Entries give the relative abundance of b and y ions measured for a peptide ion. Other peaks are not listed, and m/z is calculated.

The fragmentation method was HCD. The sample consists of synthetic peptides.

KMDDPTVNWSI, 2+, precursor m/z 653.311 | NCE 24
<peaks>
132.10 Th, 241 = y1
219.13 Th, 843 = y2
375.17 Th, 38 = b3
405.21 Th, 245 = y3
451.21 Th, 91 = b8++
490.20 Th, 307 = b4
519.26 Th, 255 = y4
544.25 Th, 530 = b9++
587.76 Th, 465 = b10++
688.30 Th, 159 = b6
787.37 Th, 858 = b7
816.43 Th, 156 = y7
901.41 Th, 999 = b8
1046.48 Th, 118 = y9
1087.49 Th, 932 = b9
1174.52 Th, 250 = b10
</peaks>

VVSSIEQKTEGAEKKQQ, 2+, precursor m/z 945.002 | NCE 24
<peaks>
199.14 Th, 37 = b2
275.14 Th, 120 = y2
403.23 Th, 167 = y3
531.32 Th, 179 = y4
615.33 Th, 120 = b6
660.37 Th, 46 = y5
743.39 Th, 60 = b7
788.43 Th, 184 = y7
802.42 Th, 67 = y14++
807.94 Th, 376 = b15++
845.93 Th, 312 = y15++
871.49 Th, 78 = b8
871.97 Th, 999 = b16++
895.47 Th, 41 = y16++
917.47 Th, 52 = y8
972.54 Th, 59 = b9
1018.52 Th, 216 = y9
1101.58 Th, 153 = b10
1146.61 Th, 85 = y10
1158.60 Th, 45 = b11
1229.64 Th, 64 = b12
1274.67 Th, 115 = y11
1358.68 Th, 140 = b13
1403.71 Th, 125 = y12
1486.77 Th, 182 = b14
1614.87 Th, 170 = b15
</peaks>

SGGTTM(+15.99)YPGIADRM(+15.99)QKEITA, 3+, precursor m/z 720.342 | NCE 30
<peaks>
145.06 Th, 131 = b2
191.10 Th, 194 = y2
202.08 Th, 160 = b3
303.13 Th, 152 = b4
304.19 Th, 27 = y3
404.18 Th, 23 = b5
496.76 Th, 26 = y8++
551.21 Th, 38 = b6
554.28 Th, 49 = y9++
561.32 Th, 17 = y5
589.80 Th, 72 = y10++
646.34 Th, 16 = y11++
674.85 Th, 58 = y12++
723.37 Th, 999 = y13++
804.91 Th, 492 = y14++
878.42 Th, 272 = y15++
928.95 Th, 227 = y16++
979.47 Th, 29 = y17++
1007.98 Th, 23 = y18++
1036.49 Th, 23 = y19++
1107.55 Th, 22 = y9
1178.58 Th, 35 = y10
1445.74 Th, 36 = y13
</peaks>

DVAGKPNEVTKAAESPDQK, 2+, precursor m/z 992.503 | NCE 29
<peaks>
215.10 Th, 481 = b2
275.17 Th, 870 = y2
286.14 Th, 213 = b3
343.16 Th, 575 = b4
471.26 Th, 324 = b5
487.25 Th, 967 = y4
574.28 Th, 691 = y5
703.33 Th, 208 = y6
757.38 Th, 730 = y14++
774.36 Th, 290 = y7
821.43 Th, 329 = y15++
845.40 Th, 477 = y8
849.94 Th, 691 = y16++
855.42 Th, 399 = b17++
885.46 Th, 808 = y17++
910.46 Th, 211 = b9
919.45 Th, 285 = b18++
934.99 Th, 631 = y18++
1074.54 Th, 415 = y10
1173.61 Th, 241 = y11
1210.64 Th, 188 = b12
1513.75 Th, 999 = y14
</peaks>

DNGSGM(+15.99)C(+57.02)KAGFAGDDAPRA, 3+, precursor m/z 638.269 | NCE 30
<peaks>
172.11 Th, 10 = y3++
230.08 Th, 308 = b2
246.16 Th, 10 = y2
287.10 Th, 119 = b3
322.65 Th, 23 = y6++
343.21 Th, 220 = y3
351.16 Th, 26 = y7++
374.13 Th, 15 = b4
386.68 Th, 57 = y8++
414.25 Th, 422 = y4
460.22 Th, 19 = y9++
497.69 Th, 14 = b10++
529.27 Th, 329 = y5
571.22 Th, 13 = b11++
588.29 Th, 52 = y12++
644.30 Th, 211 = y6
668.31 Th, 121 = y13++
701.32 Th, 999 = y7
741.83 Th, 58 = y14++
770.34 Th, 260 = y15++
772.36 Th, 522 = y8
813.85 Th, 143 = y16++
842.36 Th, 298 = y17++
912.38 Th, 30 = b18++
919.43 Th, 83 = y9
937.35 Th, 17 = b9
976.45 Th, 180 = y10
994.37 Th, 54 = b10
1047.49 Th, 112 = y11
1141.44 Th, 17 = b11
1175.58 Th, 19 = y12
</peaks>

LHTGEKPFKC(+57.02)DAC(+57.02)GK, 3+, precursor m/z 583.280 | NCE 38
<peaks>
147.11 Th, 340 = y1
204.13 Th, 384 = y2
251.15 Th, 999 = b2
352.20 Th, 123 = b3
364.16 Th, 355 = y3
435.20 Th, 236 = y4
493.22 Th, 85 = y8++
541.74 Th, 97 = y9++
698.82 Th, 102 = y12++
710.26 Th, 311 = y6
749.34 Th, 160 = y13++
838.35 Th, 171 = y7
1082.48 Th, 411 = y9
</peaks>

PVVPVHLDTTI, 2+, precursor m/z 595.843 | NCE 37
<peaks>
132.10 Th, 56 = y1
197.13 Th, 999 = b2
233.15 Th, 60 = y2
296.20 Th, 150 = b3
315.19 Th, 46 = b6++
371.73 Th, 4 = b7++
393.25 Th, 30 = b4
429.25 Th, 40 = b8++
479.77 Th, 10 = b9++
492.32 Th, 36 = b5
562.31 Th, 222 = y5
629.38 Th, 31 = b6
699.37 Th, 148 = y6
742.46 Th, 15 = b7
798.44 Th, 9 = y7
857.49 Th, 14 = b8
895.49 Th, 112 = y8
958.54 Th, 13 = b9
994.56 Th, 64 = y9
1093.63 Th, 8 = y10
</peaks>